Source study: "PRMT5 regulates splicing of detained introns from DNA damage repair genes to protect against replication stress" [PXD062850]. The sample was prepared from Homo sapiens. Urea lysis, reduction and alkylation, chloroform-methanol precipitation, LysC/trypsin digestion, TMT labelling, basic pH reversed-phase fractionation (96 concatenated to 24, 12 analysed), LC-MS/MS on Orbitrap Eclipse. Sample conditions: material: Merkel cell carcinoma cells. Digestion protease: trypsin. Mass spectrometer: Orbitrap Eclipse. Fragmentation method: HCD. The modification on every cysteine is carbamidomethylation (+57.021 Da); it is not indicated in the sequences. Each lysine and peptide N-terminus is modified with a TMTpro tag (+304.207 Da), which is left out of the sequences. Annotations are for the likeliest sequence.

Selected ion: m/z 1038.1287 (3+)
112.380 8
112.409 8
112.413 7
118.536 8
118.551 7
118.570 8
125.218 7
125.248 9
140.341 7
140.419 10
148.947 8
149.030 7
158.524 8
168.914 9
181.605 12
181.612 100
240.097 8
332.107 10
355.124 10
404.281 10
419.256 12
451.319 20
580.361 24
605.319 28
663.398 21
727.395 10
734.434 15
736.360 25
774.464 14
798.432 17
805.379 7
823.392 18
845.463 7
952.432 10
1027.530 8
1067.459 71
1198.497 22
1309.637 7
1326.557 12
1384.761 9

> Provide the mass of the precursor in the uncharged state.
3111.364 Da, from (m/z − 1.00728) × 3.

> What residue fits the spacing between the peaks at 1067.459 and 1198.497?
The peaks are 131.038 apart, matching methionine (M) with residue mass 131.040.

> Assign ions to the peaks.
int. SED	332.107
b1	419.256
y1	451.319
y2	580.361
b3	605.319
y3-CH4SO	663.398
y3	727.395
y4-CH4SO	734.434
b4	736.360
y4	798.432
b5-H2O	805.379
b5	823.392
b6	952.432
y6	1027.530
b7	1067.459
b8	1198.497
y9-CH4SO	1309.637
b9	1326.557

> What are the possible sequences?
NADMSEDMQQDAVDCATQAM[Oxidation]EK (confident, 99%)

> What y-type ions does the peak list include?
y1, y2, y3, y4 and y6.